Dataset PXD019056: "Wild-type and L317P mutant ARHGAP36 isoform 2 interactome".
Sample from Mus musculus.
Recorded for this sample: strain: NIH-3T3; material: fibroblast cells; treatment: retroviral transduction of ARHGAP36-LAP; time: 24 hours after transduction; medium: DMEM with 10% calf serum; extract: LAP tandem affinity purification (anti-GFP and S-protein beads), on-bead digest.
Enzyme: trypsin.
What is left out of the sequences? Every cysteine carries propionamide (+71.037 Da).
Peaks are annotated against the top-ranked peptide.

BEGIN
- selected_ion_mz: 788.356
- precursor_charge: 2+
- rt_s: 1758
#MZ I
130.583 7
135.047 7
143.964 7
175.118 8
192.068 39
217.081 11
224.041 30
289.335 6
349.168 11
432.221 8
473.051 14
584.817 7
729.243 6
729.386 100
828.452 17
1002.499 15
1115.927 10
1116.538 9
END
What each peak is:
- 175.118: y1
- 217.081: b2
- 432.221: y3
- 729.386: y6
- 828.452: y7
- 1002.499: y8
- 1116.538: y9
Leading candidate: SEDQNCVPSLQER
ID confidence: high, 99%
Molecular formula: C62H102N20O26S
Calculated mass: 1574.6995 Da
Bonds covered: 7 of 12
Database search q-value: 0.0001
Protein: Protein PRRC2B (Prrc2b, Q7TPM1)
Residues: 738-750
Organism: Mus musculus
Measured neutral mass: 1574.697 Da